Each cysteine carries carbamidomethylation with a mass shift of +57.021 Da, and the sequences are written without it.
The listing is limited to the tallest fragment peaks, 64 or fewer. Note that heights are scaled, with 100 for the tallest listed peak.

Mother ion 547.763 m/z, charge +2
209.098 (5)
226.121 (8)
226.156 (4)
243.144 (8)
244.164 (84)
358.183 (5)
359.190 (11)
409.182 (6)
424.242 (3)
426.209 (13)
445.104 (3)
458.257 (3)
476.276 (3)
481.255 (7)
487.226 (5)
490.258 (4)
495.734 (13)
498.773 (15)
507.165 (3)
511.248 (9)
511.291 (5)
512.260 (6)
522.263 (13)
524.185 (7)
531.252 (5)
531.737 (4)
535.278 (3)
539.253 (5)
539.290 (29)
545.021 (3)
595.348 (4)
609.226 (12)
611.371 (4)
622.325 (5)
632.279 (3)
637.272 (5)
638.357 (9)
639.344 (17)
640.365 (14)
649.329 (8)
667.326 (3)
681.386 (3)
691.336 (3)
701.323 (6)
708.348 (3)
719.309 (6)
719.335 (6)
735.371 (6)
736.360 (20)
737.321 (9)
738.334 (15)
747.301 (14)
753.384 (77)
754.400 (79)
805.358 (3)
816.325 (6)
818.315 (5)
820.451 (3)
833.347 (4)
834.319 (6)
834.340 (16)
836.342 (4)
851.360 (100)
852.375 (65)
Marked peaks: 243.144 is b2, 244.164 is y2, 359.190 is y3, 426.209 is b4-H3PO4, 458.257 is y4, 498.773 is p-H3PO4^2, 524.185 is b4, 539.253 is p-NH3^2, 539.290 is b5-H3PO4, 637.272 is b5, 638.357 is b6-H3PO4, 640.365 is y6-H3PO4, 719.309 is b6-NH3, 738.334 is y6, 753.384 is b7-H3PO4, 754.400 is y7-H3PO4, 833.347 is b7-H2O, 834.340 is b7-NH3, 851.360 is b7, 852.375 is y7
Assignment: NKNS(+79.97)IVDPK, almost certain, 99%
Modifications: phosphorylation on S4
Bond coverage: 6 of 8
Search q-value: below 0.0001
Organism: Homo sapiens
Precursor neutral mass: 1093.511 Da
Residues whose order the peaks leave open: N1-K2, P8-K9

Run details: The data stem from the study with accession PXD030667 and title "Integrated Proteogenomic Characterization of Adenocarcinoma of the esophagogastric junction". The sample analysed here came from Homo sapiens. Digestion: trypsin. What were the spectra measured on? autoflex.